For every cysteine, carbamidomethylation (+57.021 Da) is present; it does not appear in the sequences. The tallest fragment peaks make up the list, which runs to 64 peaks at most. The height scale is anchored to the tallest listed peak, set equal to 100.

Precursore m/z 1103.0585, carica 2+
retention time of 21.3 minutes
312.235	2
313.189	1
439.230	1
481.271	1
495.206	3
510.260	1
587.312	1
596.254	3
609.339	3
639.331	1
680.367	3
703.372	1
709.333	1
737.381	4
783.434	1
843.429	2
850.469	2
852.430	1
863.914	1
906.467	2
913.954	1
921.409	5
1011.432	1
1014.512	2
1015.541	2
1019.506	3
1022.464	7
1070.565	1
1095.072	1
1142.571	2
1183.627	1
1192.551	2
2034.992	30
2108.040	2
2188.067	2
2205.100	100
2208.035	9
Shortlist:
* VAPGGVQQLYGITPDLTCMGK: very strong
Modified residues: only the fixed ones
Molecular formula: C96H157N25O30S2
Mass error: +2.5 ppm
Matched intensity: 79%
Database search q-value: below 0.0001
From protein: Glutamate-1-semialdehyde 2,1-aminomutase (hemL, B2UNE3)
Location: 245-265
Species: Akkermansia muciniphila
Fragment assignments: 439.230 int(PGGVQ) | 481.271 b6 | 495.206 y4 | 596.254 y5 | 609.339 b7 | 709.333 y6 | 737.381 b8 | 850.469 b9 | 921.409 y8 | 1022.464 y9 | 1070.565 b11 | 1183.627 b12 | 1192.551 y11 | 2034.992 y19 | 2205.100 p

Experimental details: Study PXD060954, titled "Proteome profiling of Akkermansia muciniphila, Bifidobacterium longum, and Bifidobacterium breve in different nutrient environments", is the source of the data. The biological material was derived from Akkermansia muciniphila ATCC BAA-835. Conditions of this sample: strain: ATCC BAA-835; treatment: monoculture; medium: BHI base medium; material: cell pellet; time: 24 h. Digestion: trypsin. Mass spectrometer: timsTOF Pro.